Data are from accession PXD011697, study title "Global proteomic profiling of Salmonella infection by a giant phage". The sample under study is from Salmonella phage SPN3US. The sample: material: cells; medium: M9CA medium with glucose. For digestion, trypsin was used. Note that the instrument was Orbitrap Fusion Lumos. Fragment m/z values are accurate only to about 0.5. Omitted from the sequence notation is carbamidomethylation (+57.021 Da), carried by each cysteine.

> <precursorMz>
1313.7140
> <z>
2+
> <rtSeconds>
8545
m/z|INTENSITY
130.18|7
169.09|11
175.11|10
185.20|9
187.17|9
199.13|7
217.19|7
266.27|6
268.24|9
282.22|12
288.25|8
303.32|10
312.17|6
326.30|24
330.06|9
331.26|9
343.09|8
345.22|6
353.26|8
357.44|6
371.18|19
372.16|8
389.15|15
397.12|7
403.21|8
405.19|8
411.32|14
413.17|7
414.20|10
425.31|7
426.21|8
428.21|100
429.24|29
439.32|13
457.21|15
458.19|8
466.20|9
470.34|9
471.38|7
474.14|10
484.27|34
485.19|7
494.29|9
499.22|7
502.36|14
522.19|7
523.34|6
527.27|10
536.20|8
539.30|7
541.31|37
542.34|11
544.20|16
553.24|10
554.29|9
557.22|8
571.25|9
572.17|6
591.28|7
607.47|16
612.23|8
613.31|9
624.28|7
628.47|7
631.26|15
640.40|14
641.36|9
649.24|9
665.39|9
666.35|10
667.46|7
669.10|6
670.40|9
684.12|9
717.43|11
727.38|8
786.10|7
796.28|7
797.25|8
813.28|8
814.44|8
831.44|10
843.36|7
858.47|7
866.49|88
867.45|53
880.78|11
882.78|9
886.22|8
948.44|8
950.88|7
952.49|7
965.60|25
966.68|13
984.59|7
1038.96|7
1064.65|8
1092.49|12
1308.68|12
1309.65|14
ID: SEATLFSLQDLIDEVVPEVLPAIK (prob. 99%)
Modifications: none | Elemental formula: C120H196N26O39 | Precursor error: -0.7 ppm | Share of listed intensity explained: 45% | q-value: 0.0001 | Order not fixed by the main ion series: S1-E2, A3-T4, S7-D10, D13-E14, P17-E18, A22-K24
Fragment matches: 428.21 y4+ | 866.49 y8+ | 867.45 y8+ isotope | 541.31 y5+ | 484.27 b5-H2O+ | 429.24 y4+ isotope | 965.60 y9+ | 371.18 b4-H2O+ | 631.26 b6-H2O+ | 389.15 b4+ | 502.36 b5+ | 640.40 y6+ | 966.68 y9+ isotope | 1308.68 y12+ | 1092.49 b10+ | 542.34 y5+ isotope | 831.44 b8-H2O+ | 474.14 a5+ | 331.26 y3+ | 649.24 b6+ | 1064.65 y10+ | 948.44 y9-NH3+ | 199.13 b2-H2O+ | 217.19 b2+